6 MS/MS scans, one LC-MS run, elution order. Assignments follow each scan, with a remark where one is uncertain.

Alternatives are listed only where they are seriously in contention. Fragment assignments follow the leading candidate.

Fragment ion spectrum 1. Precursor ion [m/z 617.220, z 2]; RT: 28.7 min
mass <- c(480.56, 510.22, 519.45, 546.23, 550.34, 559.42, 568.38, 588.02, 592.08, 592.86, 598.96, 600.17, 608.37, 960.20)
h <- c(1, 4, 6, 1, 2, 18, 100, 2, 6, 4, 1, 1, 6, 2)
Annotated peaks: 568.38 (precursor-H3PO4++); 608.37 (precursor-H2O++)
Likeliest peptide: SWTS[Phospho]PKSS[Phospho]GH
Assignment confidence: 0.20
Other candidates: SWTS[Phospho]PKS[Phospho]SGH (prob. 0.15); SWT[Phospho]S[Phospho]PKSSGH (prob. 0.05); SWTSPKS[Phospho]S[Phospho]GH (prob. 0.05)

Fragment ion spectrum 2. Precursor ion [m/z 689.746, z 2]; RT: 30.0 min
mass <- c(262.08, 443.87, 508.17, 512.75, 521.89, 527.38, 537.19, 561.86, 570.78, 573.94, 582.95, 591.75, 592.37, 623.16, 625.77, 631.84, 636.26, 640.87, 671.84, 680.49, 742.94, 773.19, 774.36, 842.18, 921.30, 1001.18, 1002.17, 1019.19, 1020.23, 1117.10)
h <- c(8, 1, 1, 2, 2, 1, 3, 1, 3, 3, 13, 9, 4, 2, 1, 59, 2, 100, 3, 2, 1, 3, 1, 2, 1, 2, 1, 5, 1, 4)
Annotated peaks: 262.08 (y2); 537.19 (y4); 636.26 (y5); 773.19 (y6); 570.78 (y9++); 842.18 (b7); 1117.10 (b9); 508.17 (b5-H3PO4); 1019.19 (b9-H3PO4); 640.87 (precursor-H3PO4++); 774.36 (y6 isotope); 1020.23 (b9-H3PO4 isotope)
Likeliest peptide: S[Phospho]ASS[Phospho]LHVC[Carbamidomethyl]DSR
Assignment confidence: 0.70
Other candidates: S[Phospho]AS[Phospho]SLHVC[Carbamidomethyl]DSR (prob. 0.20); SAS[Phospho]S[Phospho]LHVC[Carbamidomethyl]DSR (prob. 0.10)
Protein match: Serine and arginine-rich splicing factor 11 (Srsf11, F6RDI8) | Location: 348-358

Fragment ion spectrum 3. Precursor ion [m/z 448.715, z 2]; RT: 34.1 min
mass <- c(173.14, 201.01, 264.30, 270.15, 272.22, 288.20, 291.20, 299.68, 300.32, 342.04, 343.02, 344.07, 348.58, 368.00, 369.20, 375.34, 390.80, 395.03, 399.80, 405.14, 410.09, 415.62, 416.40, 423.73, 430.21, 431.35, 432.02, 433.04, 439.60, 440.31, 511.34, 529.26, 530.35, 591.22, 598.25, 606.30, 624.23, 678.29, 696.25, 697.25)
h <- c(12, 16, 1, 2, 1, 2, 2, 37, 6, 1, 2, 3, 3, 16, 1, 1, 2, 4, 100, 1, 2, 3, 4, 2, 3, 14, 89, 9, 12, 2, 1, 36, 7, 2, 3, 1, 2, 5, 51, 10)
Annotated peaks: 432.02 (y4); 529.26 (y5); 696.25 (y6); 348.58 (y6++); 201.01 (b2); 368.00 (b3); 598.25 (y6-H3PO4); 678.29 (y6-H2O); 299.68 (y6-H3PO4++); 624.23 (b7-H3PO4); 173.14 (a2); 399.80 (precursor-H3PO4++); 439.60 (precursor-H2O++); 369.20 (b3 isotope); 433.04 (y4 isotope); 530.35 (y5 isotope); 697.25 (y6 isotope)
Likeliest peptide: SLS[Phospho]PGSIR
Assignment confidence: 0.98
Molecular formula: C34H62N11O15P | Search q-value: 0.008 | Protein match: Family with sequence similarity 186, member B (Fam186b, D3Z420) | Location: 451-458 | Order taken from the database: S1-L2, G5-R8

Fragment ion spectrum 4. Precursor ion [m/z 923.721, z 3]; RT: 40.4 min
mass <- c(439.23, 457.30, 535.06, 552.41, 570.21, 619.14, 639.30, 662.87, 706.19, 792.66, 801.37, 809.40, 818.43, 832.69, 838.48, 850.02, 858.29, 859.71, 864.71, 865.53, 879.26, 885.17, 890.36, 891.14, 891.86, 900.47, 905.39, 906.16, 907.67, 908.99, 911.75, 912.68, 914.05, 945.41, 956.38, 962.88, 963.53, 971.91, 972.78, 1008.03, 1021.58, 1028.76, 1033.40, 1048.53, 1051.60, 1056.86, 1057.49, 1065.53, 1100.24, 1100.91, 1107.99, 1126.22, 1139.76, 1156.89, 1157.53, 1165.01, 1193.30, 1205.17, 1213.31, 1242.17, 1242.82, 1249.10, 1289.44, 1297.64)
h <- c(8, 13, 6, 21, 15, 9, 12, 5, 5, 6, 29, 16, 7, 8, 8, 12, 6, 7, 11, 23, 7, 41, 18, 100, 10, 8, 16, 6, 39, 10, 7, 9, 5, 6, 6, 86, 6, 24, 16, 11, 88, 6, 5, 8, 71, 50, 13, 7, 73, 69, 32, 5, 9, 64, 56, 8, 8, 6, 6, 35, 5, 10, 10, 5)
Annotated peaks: 818.43 (y7); 907.67 (y15++); 971.91 (y16++); 1021.58 (y17++); 1056.86 (y18++); 1100.24 (y19++); 1156.89 (y20++); 1242.17 (y22++); 457.30 (b5); 956.38 (b10); 911.75 (b17++); 858.29 (y15-H3PO4++); 1008.03 (y18-H3PO4++); 1051.60 (y19-H3PO4++); 1107.99 (y20-H3PO4++); 1193.30 (y22-H3PO4++); 439.23 (b5-H2O); 552.41 (b6-H2O); 639.30 (b7-H2O); 1249.10 (b24-H3PO4++); 570.21 (b6 or b12-H3PO4++); 801.37 (y7-NH3 or y14-H3PO4++); 809.40 (b9-H2O or y21+++); 962.88 (b19-H3PO4++ or y16-H2O++); 1289.44 (b24-H2O++ or b24-NH3++); 891.14 (precursor-H3PO4+++)
Likeliest peptide: ASQGLISAVENS[Phospho]ES[Phospho]DSSEAKEEVSR
Assignment confidence: 0.20
Other candidates: ASQGLISAVENS[Phospho]ESDS[Phospho]SEAKEEVSR (prob. 0.15); ASQGLISAVENSES[Phospho]DS[Phospho]SEAKEEVSR (prob. 0.15); ASQGLISAVENSESDS[Phospho]S[Phospho]EAKEEVSR (prob. 0.15)

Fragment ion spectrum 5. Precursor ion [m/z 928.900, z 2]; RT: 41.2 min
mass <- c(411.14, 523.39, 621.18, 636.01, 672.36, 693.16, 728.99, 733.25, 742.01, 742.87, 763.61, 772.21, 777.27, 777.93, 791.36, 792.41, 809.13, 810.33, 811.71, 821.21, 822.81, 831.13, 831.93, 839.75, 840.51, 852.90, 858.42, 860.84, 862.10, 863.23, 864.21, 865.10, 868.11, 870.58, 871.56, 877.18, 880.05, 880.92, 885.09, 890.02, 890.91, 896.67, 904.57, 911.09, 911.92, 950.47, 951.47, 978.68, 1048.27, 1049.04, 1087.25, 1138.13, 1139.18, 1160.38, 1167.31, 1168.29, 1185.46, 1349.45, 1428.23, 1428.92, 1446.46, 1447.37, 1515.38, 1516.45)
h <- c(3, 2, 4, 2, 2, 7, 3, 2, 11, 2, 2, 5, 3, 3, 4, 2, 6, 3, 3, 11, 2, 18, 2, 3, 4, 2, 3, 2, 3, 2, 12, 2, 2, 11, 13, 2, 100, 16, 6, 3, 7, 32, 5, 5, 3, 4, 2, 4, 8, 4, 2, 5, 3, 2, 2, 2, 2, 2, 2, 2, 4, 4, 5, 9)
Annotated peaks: 411.14 (y3); 621.18 (y5); 1048.27 (y8); 1185.46 (y9); 742.01 (y12++); 777.27 (y13++); 821.21 (y14++); 672.36 (b7); 809.13 (b8); 1446.46 (b13); 523.39 (y5-H3PO4); 950.47 (y8-H3PO4); 1087.25 (y9-H3PO4); 1167.31 (y9-H2O); 791.36 (b8-H2O); 1515.38 (b14-H3PO4); 880.05 (precursor-H3PO4++); 792.41 (b8-H2O isotope); 951.47 (y8-H3PO4 isotope); 1447.37 (b13 isotope)
Likeliest peptide: SESAPSLHPYS[Phospho]PLS[Phospho]PK
Assignment confidence: 0.95
Molecular formula: C76H119N19O31P2 | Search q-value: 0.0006 | Protein match: RelA-associated inhibitor (Ppp1r13l, Q5I1X5) | Location: 100-115 | Order taken from the database: S1-E2, P5-L7, P9-S11, P12-L13, S14-K16

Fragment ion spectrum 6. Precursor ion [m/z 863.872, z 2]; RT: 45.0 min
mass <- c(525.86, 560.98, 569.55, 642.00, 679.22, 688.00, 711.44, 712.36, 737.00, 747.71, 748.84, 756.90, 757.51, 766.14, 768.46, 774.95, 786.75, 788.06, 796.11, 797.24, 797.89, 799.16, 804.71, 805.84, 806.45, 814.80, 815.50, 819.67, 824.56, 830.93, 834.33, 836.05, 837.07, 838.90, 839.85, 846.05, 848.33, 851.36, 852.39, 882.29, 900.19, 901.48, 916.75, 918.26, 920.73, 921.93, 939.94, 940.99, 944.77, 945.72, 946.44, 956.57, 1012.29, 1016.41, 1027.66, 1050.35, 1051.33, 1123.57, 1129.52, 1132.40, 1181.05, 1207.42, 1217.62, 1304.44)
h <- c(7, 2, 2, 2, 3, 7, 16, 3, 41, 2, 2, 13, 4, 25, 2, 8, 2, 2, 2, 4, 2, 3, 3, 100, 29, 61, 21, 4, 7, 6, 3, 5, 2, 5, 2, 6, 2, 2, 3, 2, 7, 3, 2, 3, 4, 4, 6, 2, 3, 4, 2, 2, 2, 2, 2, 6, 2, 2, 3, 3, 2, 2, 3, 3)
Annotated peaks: 711.44 (y5); 824.56 (y6); 1217.62 (y9); 737.00 (y12++); 1016.41 (b9); 806.45 (y6-H2O); 918.26 (b9-H3PO4); 814.80 (precursor-H3PO4++); 712.36 (y5 isotope)
Likeliest peptide: SS[Phospho]PASS[Phospho]PELPWRPR
Assignment confidence: 0.65
Other candidates: SS[Phospho]PAS[Phospho]SPELPWRPR (prob. 0.15); S[Phospho]SPASS[Phospho]PELPWRPR (prob. 0.15)
Protein match: Protein FAM53C (Fam53c, Q8BXQ8) | Location: 250-263

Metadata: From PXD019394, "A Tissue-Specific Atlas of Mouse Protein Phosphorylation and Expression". Biological source: Mus musculus. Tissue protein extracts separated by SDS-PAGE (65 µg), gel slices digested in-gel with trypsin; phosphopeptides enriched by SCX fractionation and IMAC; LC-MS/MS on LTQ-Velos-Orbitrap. Proteolysis was carried out with trypsin. Fragmentation: CID. Low-resolution MS/MS; allow 0.5 m/z on fragment masses.